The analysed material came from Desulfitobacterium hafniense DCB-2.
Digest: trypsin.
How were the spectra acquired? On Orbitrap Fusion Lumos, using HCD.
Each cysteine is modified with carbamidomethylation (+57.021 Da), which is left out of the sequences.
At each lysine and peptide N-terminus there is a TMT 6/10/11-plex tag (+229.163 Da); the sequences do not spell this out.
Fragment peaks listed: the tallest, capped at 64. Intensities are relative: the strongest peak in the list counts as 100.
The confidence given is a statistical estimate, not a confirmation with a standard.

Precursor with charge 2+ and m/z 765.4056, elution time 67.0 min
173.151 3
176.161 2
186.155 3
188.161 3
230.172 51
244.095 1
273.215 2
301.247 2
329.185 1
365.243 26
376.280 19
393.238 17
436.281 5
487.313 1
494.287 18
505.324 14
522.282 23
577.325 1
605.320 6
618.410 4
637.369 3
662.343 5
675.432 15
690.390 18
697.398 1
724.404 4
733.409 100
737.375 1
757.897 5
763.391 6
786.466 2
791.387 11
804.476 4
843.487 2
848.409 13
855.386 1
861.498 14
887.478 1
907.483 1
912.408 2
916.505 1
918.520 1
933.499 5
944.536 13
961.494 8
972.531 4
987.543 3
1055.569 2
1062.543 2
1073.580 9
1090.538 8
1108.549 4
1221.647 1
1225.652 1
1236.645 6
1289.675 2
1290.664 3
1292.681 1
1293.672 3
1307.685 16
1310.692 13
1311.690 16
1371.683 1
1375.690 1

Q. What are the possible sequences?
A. YEM(ox)GEGIEK
Confidence: secure

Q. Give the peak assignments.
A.
733.409 → prec-CH4SO++
230.172 → tag ion
365.243 → a1
522.282 → b2
376.280 → y1
494.287 → a2
393.238 → b1
675.432 → y4
861.498 → y6
505.324 → y2
848.409 → b6-CH4SO
944.536 → y7-CH4SO
791.387 → b5-CH4SO
1073.580 → y8-CH4SO
1090.538 → b8-CH4SO
961.494 → b7-CH4SO
605.320 → b3-CH4SO
662.343 → b4-CH4SO
618.410 → y3
804.476 → y5
786.466 → y5-H2O
843.487 → y6-H2O
912.408 → b6
487.313 → y2-H2O
244.095 → internal GEG
855.386 → b5